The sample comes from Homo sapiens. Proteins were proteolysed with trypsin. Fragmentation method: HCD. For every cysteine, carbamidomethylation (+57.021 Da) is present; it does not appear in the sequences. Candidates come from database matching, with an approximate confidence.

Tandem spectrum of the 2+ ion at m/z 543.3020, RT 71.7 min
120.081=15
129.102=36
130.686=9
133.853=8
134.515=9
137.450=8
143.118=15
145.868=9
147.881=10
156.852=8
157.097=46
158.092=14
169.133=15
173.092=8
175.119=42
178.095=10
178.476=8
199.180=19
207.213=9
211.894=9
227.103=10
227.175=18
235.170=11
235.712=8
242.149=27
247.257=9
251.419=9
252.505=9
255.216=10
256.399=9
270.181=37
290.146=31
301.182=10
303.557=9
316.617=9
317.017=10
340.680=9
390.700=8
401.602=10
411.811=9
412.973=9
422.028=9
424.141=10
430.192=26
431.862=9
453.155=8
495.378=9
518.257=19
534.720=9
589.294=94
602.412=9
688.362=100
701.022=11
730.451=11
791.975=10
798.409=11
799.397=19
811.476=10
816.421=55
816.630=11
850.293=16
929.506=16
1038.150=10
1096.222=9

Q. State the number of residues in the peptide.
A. Peptide length = 9 residues.

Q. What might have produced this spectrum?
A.
1. [+43.0058]-LLQVAVEDR: confident

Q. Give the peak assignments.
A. 129.102: a1, 157.097: b1, 158.092: y1-NH3, 175.119: y1, 242.149: int. LQ, 270.181: b2, 290.146: y2, 518.257: y4, 589.294: y5, 688.362: y6, 798.409: y7-H2O, 799.397: y7-NH3, 816.421: y7, 929.506: y8

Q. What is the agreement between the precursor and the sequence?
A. The error is +1.6 ppm, given a calculated m/z of 543.3011.